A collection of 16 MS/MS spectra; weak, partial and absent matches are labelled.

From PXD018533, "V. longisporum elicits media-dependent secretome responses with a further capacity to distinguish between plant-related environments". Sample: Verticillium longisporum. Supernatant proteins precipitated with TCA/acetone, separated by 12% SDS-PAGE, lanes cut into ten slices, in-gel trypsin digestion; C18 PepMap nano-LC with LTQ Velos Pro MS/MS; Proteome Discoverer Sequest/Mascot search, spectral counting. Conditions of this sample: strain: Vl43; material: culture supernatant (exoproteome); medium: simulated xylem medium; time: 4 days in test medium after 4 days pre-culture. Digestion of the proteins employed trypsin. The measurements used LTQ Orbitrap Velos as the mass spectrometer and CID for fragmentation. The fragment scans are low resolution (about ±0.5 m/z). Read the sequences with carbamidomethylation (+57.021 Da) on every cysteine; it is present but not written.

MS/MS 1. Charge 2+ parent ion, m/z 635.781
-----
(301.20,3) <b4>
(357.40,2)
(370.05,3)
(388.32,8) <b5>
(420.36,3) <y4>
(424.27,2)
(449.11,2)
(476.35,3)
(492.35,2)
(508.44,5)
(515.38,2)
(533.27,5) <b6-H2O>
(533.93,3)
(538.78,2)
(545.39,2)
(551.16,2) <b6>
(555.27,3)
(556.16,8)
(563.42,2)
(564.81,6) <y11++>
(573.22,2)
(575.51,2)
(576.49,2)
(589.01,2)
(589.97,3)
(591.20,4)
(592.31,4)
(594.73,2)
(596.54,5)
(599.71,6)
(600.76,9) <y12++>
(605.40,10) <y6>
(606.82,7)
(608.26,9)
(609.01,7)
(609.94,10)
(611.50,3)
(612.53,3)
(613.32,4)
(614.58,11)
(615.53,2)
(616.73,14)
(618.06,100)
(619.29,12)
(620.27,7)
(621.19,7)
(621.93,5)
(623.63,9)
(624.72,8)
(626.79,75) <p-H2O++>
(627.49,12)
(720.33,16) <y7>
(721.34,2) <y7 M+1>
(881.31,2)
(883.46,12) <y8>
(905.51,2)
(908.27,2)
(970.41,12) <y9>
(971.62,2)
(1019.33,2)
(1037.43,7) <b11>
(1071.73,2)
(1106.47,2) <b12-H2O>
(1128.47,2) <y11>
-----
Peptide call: AAGTSYN(+0.98)GQADSK
Match confidence: 0.98
Lower-ranked matches: none
Molecular formula: C51H79N15O23
Explained intensity: 36%
Bond coverage: 8 of 12

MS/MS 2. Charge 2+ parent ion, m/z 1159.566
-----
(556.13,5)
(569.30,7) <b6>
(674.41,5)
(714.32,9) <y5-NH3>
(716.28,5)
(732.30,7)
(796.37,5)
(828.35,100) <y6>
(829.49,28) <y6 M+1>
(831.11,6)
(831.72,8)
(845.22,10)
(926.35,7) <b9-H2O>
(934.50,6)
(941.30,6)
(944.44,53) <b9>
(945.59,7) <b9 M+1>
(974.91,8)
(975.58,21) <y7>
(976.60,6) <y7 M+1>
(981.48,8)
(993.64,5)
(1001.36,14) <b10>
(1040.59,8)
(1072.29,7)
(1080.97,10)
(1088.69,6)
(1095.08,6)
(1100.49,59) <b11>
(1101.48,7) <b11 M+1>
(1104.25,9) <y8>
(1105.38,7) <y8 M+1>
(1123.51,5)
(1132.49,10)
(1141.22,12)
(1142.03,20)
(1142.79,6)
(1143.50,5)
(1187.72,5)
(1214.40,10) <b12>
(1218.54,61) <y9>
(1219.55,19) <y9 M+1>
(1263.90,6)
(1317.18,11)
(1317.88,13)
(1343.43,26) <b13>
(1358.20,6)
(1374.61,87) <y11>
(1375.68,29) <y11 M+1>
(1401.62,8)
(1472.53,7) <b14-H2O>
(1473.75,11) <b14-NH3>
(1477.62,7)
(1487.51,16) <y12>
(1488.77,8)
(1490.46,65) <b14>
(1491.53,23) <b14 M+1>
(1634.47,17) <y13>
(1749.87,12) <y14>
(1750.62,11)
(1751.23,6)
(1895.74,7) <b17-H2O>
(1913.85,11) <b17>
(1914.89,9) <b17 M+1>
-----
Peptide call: AVIDAVDFIGVNEFPYYE(+14.02)DK
Match confidence: 0.70
Lower-ranked matches: AVIDAVDFIGVNEFPYYED(+14.02)K (prob. 0.15)

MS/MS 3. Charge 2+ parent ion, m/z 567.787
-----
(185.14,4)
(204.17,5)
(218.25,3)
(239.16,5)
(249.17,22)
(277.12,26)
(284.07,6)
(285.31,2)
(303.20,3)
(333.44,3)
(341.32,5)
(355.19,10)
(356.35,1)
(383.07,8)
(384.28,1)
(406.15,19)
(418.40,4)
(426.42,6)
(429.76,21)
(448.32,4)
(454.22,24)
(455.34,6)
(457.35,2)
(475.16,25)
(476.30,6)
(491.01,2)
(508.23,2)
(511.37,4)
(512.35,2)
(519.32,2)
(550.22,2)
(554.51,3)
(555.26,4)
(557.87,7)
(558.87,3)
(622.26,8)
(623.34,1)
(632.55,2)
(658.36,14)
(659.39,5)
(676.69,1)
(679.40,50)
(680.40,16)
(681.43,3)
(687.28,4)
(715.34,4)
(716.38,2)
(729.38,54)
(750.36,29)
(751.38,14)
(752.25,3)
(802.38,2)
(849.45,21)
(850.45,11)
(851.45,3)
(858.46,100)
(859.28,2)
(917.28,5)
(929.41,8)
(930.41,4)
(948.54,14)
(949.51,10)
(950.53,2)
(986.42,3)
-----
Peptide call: unknown

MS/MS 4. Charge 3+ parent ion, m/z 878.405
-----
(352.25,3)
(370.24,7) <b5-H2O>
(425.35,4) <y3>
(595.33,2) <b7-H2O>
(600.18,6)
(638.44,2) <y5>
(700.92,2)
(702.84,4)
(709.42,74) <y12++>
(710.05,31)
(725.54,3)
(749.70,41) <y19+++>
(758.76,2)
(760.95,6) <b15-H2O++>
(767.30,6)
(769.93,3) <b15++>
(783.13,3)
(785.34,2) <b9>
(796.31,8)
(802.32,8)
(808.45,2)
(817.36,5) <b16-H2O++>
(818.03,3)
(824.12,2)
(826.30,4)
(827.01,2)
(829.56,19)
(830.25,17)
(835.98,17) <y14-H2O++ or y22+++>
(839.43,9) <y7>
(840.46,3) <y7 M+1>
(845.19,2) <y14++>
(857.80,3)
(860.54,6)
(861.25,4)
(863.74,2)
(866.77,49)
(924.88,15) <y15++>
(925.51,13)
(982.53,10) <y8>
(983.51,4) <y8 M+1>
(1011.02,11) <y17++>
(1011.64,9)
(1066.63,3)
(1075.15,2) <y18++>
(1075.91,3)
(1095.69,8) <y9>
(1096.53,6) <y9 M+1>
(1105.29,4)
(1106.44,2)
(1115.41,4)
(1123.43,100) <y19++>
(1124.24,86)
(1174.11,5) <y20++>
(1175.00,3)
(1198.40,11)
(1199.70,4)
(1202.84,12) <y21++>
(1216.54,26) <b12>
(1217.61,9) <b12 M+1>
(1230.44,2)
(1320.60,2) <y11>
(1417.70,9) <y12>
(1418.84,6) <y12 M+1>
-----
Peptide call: GATGTPQGDCRDPPQLE(+14.02)NSNVYSR
Match confidence: 0.90
Lower-ranked matches: none
Molecular formula: C107H169N35O41S
Explained intensity: 55%
Bond coverage: 14 of 23

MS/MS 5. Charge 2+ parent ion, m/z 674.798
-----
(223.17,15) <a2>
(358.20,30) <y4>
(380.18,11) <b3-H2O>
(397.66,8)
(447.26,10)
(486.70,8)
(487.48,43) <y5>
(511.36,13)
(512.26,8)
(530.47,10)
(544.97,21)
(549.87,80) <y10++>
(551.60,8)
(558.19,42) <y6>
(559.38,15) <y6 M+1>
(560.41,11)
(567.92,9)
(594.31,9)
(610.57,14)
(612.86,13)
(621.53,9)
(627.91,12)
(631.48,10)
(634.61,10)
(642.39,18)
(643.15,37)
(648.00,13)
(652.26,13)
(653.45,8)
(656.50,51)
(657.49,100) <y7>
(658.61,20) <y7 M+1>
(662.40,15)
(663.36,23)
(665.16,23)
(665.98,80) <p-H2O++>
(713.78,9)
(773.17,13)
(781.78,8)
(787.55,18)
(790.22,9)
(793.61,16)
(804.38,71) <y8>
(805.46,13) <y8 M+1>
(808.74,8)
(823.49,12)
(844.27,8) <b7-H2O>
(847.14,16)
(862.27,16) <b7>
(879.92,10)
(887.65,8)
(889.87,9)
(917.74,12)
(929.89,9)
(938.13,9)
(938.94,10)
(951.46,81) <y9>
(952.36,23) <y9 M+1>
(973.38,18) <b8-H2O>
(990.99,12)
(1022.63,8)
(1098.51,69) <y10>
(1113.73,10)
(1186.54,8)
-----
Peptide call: YSFFM(+15.99)VAEGN(-17.03)GK
Match confidence: 0.70
Lower-ranked matches: none

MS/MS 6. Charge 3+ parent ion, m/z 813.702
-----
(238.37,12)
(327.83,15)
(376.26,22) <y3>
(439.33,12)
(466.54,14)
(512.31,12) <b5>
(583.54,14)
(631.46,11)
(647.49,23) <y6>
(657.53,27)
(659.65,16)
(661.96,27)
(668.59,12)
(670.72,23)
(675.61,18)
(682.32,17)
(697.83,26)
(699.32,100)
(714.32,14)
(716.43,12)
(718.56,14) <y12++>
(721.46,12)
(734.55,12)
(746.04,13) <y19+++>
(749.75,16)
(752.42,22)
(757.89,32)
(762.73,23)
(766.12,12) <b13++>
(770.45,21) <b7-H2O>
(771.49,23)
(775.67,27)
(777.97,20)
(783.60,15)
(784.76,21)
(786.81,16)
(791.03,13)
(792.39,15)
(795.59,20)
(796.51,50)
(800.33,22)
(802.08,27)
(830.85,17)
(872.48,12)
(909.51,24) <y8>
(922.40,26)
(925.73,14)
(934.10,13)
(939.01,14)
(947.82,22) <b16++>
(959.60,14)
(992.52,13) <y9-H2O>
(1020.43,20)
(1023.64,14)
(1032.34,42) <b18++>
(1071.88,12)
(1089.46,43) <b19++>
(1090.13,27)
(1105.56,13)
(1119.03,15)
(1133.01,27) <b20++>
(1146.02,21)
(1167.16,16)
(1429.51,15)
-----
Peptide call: FGVAHIYN(+0.98)TYFDTM(+15.99)DTGLNSR
Match confidence: 0.90
Lower-ranked matches: none
Molecular formula: C108H155N27O36S
Explained intensity: 22%
Bond coverage: 9 of 20

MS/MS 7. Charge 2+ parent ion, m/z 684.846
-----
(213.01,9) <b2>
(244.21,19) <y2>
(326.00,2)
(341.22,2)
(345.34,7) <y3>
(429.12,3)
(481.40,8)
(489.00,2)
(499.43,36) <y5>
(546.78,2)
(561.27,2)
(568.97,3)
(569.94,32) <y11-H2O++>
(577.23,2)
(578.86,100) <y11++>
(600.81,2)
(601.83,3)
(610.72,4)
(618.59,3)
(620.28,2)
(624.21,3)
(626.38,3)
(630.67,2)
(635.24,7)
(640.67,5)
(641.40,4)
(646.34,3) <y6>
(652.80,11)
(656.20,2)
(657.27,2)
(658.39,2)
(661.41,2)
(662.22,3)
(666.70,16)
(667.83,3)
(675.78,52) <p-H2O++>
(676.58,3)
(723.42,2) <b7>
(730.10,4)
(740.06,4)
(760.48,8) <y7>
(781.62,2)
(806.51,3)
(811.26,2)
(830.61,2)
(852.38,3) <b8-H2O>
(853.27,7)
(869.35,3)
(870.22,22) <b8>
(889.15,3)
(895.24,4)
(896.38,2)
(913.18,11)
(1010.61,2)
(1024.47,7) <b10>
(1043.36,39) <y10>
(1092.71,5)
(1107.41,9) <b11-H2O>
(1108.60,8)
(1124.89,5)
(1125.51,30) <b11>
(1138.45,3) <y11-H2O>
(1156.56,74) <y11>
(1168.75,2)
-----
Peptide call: VIIN(-17.03)GENM(+15.99)PGTPK
Match confidence: 0.65
Lower-ranked matches: VIINGEN(-17.03)M(+15.99)PGTPK (prob. 0.05)

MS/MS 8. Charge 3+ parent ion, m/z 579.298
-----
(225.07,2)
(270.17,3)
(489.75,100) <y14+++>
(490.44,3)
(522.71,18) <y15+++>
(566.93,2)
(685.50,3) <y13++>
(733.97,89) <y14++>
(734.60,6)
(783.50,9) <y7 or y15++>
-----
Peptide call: GLVPPAITGM(+15.99)HN(+0.98)GDAIR
Match confidence: 0.40
Lower-ranked matches: none

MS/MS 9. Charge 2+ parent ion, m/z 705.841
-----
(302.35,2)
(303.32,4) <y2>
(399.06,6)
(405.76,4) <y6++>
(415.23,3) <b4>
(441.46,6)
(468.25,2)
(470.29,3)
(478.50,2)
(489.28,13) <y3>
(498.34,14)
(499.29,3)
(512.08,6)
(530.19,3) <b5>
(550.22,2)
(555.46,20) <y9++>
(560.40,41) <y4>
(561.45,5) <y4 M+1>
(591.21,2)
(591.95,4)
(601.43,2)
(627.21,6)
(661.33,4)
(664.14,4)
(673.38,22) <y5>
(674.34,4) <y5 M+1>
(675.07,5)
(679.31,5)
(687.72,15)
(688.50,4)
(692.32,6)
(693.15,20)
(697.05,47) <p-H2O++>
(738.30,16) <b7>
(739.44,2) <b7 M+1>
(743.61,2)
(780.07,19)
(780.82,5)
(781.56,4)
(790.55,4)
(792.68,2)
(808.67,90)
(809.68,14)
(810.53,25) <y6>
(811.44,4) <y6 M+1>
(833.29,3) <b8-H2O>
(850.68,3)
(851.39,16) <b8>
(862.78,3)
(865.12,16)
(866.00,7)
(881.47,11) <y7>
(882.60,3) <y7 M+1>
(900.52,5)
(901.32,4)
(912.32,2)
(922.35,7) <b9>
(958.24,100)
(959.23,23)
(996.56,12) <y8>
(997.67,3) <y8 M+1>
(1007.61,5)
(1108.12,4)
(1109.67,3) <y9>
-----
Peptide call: (+27.99)-TGDLDAHIAWQR
Match confidence: 0.80
Lower-ranked matches: none

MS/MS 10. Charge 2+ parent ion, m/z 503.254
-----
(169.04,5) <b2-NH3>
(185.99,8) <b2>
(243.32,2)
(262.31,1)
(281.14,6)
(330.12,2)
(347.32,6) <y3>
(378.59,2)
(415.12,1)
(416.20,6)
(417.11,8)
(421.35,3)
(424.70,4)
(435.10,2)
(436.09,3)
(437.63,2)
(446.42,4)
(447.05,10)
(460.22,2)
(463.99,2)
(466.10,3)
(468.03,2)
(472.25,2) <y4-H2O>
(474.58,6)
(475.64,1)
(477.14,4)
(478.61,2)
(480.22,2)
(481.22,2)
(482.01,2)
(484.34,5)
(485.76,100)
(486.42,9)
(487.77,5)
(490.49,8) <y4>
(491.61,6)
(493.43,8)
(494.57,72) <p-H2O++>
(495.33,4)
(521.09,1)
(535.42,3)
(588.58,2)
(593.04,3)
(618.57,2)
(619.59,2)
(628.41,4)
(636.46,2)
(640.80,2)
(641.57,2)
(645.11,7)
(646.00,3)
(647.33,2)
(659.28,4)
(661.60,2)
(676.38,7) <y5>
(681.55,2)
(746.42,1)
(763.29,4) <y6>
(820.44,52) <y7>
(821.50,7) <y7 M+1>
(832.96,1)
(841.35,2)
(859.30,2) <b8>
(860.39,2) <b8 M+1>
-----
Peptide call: GQGSWE(+14.02)SIK
Match confidence: 0.90
Lower-ranked matches: none
Molecular formula: C44H68N12O15
Explained intensity: 40%
Bond coverage: 6 of 8

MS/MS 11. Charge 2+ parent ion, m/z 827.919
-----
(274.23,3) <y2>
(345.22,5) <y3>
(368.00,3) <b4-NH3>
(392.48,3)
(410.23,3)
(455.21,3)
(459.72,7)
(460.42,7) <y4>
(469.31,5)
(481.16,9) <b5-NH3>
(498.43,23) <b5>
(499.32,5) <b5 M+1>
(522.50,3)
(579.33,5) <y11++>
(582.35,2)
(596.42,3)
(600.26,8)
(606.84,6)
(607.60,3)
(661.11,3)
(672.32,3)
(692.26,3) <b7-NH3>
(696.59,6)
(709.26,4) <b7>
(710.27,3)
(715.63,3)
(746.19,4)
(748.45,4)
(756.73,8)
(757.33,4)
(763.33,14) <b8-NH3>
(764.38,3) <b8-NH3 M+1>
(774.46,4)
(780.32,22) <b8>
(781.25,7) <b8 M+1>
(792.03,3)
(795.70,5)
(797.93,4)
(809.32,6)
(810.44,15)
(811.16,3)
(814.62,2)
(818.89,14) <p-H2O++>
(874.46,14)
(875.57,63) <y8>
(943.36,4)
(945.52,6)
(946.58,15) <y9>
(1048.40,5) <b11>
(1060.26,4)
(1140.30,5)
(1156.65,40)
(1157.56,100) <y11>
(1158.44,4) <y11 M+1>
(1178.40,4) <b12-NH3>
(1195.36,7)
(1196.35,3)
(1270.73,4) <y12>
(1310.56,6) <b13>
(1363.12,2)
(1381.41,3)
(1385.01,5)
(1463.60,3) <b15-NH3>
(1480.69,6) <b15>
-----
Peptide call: AAQNLPNAPGNFN(+0.98)AVR
Match confidence: 0.95
Lower-ranked matches: none
Molecular formula: C71H111N23O23
Explained intensity: 61%
Bond coverage: 9 of 15

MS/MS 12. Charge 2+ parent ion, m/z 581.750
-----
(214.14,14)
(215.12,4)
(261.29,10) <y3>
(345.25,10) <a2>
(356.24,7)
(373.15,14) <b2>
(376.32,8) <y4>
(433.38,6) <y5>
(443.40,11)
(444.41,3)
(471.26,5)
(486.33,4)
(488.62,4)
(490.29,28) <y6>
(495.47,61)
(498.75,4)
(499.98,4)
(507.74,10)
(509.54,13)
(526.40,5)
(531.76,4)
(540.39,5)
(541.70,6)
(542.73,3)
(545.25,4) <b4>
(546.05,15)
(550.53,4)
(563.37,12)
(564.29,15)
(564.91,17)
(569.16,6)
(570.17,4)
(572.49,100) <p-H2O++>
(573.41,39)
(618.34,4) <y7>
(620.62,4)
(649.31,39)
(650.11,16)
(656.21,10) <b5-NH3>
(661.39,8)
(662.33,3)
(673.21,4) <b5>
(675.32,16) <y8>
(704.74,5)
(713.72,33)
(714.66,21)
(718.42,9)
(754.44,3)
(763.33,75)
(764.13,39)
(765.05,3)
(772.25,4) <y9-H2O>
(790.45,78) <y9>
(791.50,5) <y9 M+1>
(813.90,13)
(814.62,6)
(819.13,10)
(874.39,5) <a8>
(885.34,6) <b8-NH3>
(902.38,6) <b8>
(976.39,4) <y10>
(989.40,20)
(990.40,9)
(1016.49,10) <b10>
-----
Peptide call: WWDGQGGN(+0.98)GGK
Match confidence: 0.99
Lower-ranked matches: none
Molecular formula: C51H67N15O17
Explained intensity: 36%
Bond coverage: 9 of 10

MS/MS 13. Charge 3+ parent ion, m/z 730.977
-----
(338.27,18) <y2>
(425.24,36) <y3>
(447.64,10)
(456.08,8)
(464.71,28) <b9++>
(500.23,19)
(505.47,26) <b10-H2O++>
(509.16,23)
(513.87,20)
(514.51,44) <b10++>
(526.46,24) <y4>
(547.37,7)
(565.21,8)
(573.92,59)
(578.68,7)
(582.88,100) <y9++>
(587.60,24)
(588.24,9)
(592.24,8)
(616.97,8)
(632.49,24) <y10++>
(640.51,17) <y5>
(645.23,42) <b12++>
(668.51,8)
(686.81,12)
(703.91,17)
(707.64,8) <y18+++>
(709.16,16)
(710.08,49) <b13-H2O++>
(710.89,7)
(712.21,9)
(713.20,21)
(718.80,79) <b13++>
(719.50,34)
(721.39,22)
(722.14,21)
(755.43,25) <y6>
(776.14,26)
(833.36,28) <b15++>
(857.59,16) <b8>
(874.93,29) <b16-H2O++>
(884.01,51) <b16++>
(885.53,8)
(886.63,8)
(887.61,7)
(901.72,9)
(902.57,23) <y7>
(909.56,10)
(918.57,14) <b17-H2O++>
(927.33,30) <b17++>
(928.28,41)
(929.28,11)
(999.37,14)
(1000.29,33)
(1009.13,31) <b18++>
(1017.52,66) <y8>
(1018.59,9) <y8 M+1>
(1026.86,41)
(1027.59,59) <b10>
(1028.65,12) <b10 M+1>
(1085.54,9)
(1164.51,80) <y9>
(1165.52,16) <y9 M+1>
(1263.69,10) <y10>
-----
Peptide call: AN(+0.98)AHQGNYAVFDM(+15.99)DNTSYR
Match confidence: 0.35
Lower-ranked matches: ANAHQ(+0.98)GNYAVFDM(+15.99)DNTSYR (prob. 0.30); ANAHQGN(+0.98)YAVFDM(+15.99)DNTSYR (prob. 0.25)

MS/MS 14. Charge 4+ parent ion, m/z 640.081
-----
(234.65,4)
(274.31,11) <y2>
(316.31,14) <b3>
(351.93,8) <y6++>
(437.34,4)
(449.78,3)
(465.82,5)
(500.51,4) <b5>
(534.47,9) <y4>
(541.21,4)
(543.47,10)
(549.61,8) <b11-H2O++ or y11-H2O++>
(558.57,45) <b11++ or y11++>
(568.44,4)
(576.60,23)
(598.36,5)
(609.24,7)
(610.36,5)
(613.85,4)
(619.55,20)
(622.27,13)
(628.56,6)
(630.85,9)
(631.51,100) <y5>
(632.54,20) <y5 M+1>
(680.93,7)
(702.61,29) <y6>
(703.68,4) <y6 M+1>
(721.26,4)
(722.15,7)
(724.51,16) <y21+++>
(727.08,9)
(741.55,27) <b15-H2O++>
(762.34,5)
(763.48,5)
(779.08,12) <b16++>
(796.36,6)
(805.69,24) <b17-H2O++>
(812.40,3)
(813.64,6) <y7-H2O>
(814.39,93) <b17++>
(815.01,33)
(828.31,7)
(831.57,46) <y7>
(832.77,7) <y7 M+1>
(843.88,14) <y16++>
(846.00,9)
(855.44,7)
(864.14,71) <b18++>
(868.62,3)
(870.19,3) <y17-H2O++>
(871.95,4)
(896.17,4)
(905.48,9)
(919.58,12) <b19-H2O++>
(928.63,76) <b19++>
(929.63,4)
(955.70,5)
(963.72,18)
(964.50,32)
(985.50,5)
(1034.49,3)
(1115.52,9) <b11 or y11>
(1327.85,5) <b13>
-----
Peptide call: SNNAITSIASRPDN(+0.98)GGAVEAPFIVR
Match confidence: 0.45
Lower-ranked matches: SN(+0.98)NAITSIASRPDNGGAVEAPFIVR (prob. 0.15); SNN(+0.98)AITSIASRPDNGGAVEAPFIVR (prob. 0.10)

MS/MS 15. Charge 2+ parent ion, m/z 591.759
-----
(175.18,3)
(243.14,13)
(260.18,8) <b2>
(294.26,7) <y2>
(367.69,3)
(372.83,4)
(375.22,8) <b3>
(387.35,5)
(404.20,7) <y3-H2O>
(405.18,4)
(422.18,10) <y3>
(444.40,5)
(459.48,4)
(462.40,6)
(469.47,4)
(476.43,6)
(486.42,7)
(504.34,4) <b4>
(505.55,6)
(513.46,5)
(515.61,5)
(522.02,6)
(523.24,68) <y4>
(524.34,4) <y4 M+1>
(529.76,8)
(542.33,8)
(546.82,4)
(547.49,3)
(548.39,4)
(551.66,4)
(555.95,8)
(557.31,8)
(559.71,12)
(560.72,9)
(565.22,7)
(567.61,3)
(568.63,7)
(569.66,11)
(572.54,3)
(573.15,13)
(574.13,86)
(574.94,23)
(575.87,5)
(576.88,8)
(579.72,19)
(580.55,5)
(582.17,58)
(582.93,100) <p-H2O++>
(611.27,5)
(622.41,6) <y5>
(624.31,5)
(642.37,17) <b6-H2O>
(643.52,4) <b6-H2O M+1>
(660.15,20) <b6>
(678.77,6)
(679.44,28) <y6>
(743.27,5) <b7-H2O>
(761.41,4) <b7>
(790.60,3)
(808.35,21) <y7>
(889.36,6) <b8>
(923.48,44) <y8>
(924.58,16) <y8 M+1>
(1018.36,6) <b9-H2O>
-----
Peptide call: GW(+15.99)DEGVTQM(+15.99)K
Match confidence: 0.75
Lower-ranked matches: none

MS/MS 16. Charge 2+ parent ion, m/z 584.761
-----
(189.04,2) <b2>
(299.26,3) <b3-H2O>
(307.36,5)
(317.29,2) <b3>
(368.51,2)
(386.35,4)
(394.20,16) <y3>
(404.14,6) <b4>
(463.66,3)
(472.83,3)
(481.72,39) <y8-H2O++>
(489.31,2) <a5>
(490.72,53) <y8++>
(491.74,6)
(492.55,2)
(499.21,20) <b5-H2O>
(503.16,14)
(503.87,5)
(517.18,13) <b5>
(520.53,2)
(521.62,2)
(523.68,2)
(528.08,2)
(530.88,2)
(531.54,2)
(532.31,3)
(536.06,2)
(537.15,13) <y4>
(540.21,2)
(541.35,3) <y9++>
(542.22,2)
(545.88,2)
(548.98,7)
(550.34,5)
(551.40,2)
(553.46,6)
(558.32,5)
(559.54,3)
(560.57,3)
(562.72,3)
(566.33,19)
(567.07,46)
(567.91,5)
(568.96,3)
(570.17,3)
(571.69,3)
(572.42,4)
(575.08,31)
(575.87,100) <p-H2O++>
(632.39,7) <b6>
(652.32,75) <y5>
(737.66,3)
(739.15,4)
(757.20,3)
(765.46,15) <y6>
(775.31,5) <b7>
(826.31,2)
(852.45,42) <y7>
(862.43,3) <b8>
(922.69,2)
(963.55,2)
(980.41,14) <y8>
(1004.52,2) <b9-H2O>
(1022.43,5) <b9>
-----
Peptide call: STQSIDE(+14.02)SCK
Match confidence: 0.90
Lower-ranked matches: none
Molecular formula: C45H77N13O21S
Explained intensity: 66%
Bond coverage: 9 of 9